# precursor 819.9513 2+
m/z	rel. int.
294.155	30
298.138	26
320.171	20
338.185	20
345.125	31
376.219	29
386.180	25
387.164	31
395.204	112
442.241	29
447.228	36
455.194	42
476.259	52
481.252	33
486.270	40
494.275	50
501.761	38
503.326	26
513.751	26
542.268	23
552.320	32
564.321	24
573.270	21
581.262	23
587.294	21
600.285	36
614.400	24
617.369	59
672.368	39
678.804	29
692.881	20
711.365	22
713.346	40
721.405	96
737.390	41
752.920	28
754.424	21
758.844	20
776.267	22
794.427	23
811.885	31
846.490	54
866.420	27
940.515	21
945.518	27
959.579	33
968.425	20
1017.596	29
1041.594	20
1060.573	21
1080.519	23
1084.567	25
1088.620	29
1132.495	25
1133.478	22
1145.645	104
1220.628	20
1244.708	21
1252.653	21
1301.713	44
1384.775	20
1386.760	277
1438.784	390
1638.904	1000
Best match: SIHGVGELMTQVVLR (very strong, 99%)
Formula: C71H123N21O21S; Calculated monoisotopic mass: 1637.8923 Da; Precursor mass error: -2.6 ppm; Backbone bonds with an ion: 9 of 14; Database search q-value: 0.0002; From protein: Inositol 1,4,5-trisphosphate-gated calcium channel ITPR1 (ITPR1, Q14643); Location: 933-947; Protein's organism: Homo sapiens; Measured neutral mass: 1637.888 Da
Peak annotations:
320.171,b3-H2O
338.185,b3
395.204,b4
476.259,b5-H2O
494.275,b5
564.321,y10-H2O^2+
614.400,y5
846.490,y7
959.579,y8
1088.620,y9
1145.645,y10
1244.708,y11
1252.653,b12
1301.713,y12
1438.784,y13
1638.904,precursor

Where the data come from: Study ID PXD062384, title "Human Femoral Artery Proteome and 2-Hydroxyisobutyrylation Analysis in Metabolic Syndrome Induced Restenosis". The sample analysed here came from Homo sapiens. Peptides were generated by digestion with trypsin. The instrument in this experiment was timsTOF Pro. The software merged each recognised isotope cluster into one peak at charge 1.